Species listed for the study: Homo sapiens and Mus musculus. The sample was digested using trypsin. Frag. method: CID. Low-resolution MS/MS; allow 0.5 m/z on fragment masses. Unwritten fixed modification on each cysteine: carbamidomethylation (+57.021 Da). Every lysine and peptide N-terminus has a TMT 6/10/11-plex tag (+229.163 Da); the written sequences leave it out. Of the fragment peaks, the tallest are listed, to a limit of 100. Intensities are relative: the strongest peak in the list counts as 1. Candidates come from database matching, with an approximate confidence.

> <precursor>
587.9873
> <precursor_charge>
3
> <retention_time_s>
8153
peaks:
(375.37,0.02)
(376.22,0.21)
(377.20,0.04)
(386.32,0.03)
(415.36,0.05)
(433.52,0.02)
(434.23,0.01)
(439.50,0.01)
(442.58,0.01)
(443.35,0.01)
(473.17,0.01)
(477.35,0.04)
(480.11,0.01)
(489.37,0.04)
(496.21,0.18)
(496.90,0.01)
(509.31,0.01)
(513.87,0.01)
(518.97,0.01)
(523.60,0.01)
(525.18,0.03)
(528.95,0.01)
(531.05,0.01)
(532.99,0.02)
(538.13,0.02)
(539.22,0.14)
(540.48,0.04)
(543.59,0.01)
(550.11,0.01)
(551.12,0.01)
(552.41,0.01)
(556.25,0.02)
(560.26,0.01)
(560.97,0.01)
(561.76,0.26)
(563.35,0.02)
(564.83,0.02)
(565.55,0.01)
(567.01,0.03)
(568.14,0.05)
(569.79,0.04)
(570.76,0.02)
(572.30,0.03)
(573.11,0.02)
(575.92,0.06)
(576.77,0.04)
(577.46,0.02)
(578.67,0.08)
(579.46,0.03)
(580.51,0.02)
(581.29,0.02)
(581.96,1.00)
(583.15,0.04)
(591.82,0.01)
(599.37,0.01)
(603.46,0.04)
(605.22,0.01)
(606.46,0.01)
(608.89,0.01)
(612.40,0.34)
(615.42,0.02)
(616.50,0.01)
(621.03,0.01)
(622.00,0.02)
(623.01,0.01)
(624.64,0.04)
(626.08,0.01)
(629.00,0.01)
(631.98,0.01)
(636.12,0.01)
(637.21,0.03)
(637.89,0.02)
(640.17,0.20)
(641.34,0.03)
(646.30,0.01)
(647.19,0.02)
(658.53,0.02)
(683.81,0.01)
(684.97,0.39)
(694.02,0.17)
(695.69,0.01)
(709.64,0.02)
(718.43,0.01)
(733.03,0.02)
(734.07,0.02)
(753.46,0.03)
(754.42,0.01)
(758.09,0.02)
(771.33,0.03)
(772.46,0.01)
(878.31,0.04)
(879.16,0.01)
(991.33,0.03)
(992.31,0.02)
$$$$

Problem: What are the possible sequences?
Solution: {"DYELQLMTYK": "99%"}

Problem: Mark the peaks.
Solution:
mz,ion
376.22,y(1)
539.22,y(2)
640.17,y(3)
771.33,y(4)
563.35,y(7)++
637.21,b(3)
878.31,b(5)
991.33,b(6)
496.21,b(6)++
561.76,b(7)++
612.40,b(8)++
694.02,b(9)++
684.97,b(9)-H2O++
581.96,precursor-H2O+++
377.20,y(1) isotope
641.34,y(3) isotope
772.46,y(4) isotope
879.16,b(5) isotope
992.31,b(6) isotope

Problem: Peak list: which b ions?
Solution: b3, b5, b6, b7, b8 and b9.